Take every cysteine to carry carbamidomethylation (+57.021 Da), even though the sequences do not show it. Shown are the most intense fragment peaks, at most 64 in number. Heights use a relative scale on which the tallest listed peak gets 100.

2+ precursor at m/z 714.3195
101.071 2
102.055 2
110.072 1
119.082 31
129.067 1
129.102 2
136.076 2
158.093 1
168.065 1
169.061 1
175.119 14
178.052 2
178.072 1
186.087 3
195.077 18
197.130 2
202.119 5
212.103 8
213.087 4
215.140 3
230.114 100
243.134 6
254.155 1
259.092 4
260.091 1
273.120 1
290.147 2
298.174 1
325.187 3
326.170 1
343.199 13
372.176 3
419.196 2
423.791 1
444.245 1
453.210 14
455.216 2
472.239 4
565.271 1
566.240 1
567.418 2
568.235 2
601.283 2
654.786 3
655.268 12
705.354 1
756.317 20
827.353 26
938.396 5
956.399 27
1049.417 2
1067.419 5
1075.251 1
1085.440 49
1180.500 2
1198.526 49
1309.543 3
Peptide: TQIEEATSDYDR
Match confidence: confident, 99%
Chemical formula: C58H90N16O26
Calculated mass: 1426.6212 Da
Precursor mass error: +2.3 ppm
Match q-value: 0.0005
Protein: Chaperonin GroEL (groEL, P58723)
Location: 351-362
Order not shown by the fragments: T1-Q2
Matched peaks: 175.12 = y(1); 290.15 = y(2); 453.21 = y(3); 568.24 = y(4); 655.27 = y(5); 756.32 = y(6); 827.35 = y(7); 956.40 = y(8); 1085.44 = y(9); 1198.53 = y(10); 230.11 = b(2); 343.20 = b(3); 472.24 = b(4); 601.28 = b(5); 158.09 = y(1)-17; 273.12 = y(2)-17; 938.40 = y(8)-18; 1067.42 = y(9)-18; 1309.54 = y(11)-17; 654.79 = y(11)-18^2; 212.10 = b(2)-18; 213.09 = b(2)-17; 325.19 = b(3)-18; 326.17 = b(3)-17; 455.22 = b(4)-17; 202.12 = a(2); 444.25 = a(4); 215.14 = int(IE-28); 243.13 = int(IE); 259.09 = int(EE); 372.18 = int(IEE); 101.07 = Imm-Q; 102.06 = Imm-E; 136.08 = Imm-Y

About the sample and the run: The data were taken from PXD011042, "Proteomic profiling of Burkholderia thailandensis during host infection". The study's record names Homo sapiens and Burkholderia thailandensis. Digestion protease: trypsin. MS used: Q Exactive.